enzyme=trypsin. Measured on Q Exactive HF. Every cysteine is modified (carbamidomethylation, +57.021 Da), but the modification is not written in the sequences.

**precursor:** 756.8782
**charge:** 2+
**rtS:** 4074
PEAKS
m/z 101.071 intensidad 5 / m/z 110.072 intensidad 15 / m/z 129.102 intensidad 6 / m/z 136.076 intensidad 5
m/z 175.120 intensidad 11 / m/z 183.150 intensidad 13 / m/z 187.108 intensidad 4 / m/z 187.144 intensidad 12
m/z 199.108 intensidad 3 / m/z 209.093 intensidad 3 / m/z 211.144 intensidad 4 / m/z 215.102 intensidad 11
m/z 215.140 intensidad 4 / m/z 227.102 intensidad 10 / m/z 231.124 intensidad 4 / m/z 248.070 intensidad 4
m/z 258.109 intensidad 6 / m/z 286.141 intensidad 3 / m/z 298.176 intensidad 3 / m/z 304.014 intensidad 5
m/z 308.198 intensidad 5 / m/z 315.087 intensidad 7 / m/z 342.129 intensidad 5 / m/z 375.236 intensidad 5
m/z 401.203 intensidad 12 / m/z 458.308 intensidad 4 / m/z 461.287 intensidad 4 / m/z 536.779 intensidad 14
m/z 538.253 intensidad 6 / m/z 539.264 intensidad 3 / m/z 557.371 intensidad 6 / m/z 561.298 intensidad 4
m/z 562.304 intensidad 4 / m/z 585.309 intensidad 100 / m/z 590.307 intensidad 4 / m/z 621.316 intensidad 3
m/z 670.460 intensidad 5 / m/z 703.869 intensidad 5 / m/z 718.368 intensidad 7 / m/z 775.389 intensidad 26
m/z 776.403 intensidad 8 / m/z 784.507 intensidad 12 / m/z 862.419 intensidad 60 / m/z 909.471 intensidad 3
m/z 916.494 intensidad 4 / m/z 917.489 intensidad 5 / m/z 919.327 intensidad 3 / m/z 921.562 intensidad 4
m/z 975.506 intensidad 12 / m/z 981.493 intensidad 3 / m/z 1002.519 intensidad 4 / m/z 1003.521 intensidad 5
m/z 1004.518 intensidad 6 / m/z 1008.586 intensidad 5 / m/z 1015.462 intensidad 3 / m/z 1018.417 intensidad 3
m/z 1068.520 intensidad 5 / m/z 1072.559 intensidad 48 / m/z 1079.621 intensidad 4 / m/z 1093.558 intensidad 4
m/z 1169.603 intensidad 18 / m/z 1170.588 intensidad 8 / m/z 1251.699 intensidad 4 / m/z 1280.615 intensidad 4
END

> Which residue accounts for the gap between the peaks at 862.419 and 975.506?
Here the gap is 113.087, a match for leucine or isoleucine (L/I) with its residue mass of 113.084.

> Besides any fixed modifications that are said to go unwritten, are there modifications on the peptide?
None.

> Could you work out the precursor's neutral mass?
It is 1511.742 Da, since (m/z − 1.00728) × 2 gives that value.

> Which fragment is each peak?
y1 +R	175.120
y5	590.307
y7 +GA	718.368
y8 +G	775.389
y9 +S	862.419
y10 +I	975.506
y11 +P	1072.559
y11(2+)	536.779
y12 +P	1169.603
y12(2+)	585.309
b2 +VD	215.102
b5 +EPP	538.253
a2	187.108
int PI-CO	183.150
int EP-CO	199.108
int EP-H2O	209.093
int PI	211.144
int EP	227.102
int PIS	298.176
int PPI	308.198
int DEP	342.129
immonium Q	101.071

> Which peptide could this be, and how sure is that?
* VDEPPISGGAGQVMR	99%